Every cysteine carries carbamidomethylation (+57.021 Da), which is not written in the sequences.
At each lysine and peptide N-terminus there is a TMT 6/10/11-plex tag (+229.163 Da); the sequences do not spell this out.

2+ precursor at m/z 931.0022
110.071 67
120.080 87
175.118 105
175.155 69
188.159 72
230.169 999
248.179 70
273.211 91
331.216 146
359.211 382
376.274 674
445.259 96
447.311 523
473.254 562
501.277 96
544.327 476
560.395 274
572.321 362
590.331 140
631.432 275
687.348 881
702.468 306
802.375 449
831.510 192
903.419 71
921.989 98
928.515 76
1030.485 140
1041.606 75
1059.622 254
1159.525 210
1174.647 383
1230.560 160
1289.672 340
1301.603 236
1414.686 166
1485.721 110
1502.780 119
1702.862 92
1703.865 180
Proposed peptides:
1) ENVN(+0.98)DEVEAALAK, near certain, 99%
Modified residues: deamidation on N4; Molecular formula: C74[13C]8H135N17[15N]2O29; Monoisotopic mass: 1859.9882 Da; Explained intensity: 88%; Protein: Tektin (CHLREDRAFT_24358, A8J8F6); Position in protein: 350-362; Organism: Chlamydomonas reinhardtii; Precursor neutral mass: 1859.990 Da; Stretches of unproven order: E6-V7
Fragment matches: 376.274 (y1), 447.311 (y2), 560.395 (y3), 631.432 (y4), 702.468 (y5), 831.510 (y6), 1059.622 (y8), 1174.647 (y9), 1289.672 (y10), 1502.780 (y12), 359.211 (b1), 473.254 (b2), 572.321 (b3), 687.348 (b4), 802.375 (b5), 1030.485 (b7), 1159.525 (b8), 1230.560 (b9), 1301.603 (b10), 1414.686 (b11), 1485.721 (b12), 1041.606 (y8-H2O), 331.216 (a1), 445.259 (a2), 544.327 (a3), 921.989 (parent-H2O++), 230.169 (intact tag)

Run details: Material from Chlamydomonas reinhardtii was analysed. The protein sample was treated with trypsin for digestion. The experiment used HCD for fragmentation.